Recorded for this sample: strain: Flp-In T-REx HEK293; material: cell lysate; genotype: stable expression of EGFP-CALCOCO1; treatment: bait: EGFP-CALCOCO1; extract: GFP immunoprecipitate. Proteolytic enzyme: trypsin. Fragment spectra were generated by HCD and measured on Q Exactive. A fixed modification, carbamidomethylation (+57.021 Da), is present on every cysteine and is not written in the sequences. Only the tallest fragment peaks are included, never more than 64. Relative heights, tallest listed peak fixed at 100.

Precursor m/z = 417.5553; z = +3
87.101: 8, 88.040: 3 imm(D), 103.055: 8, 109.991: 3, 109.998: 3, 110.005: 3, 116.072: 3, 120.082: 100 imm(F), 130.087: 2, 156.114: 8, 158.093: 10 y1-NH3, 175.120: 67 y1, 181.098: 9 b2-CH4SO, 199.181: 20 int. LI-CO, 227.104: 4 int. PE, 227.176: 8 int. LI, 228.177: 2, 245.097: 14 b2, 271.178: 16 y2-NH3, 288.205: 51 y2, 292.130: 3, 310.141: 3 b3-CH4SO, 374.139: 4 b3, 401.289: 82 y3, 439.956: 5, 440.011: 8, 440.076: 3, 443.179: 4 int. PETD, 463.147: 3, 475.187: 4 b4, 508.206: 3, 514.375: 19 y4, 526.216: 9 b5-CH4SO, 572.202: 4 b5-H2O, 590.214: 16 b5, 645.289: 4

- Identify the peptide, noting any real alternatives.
  M[Oxidation]PETDFLIIR
Confidence: 0.99

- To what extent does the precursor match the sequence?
  Calc. m/z 417.5532, error +5.1 ppm.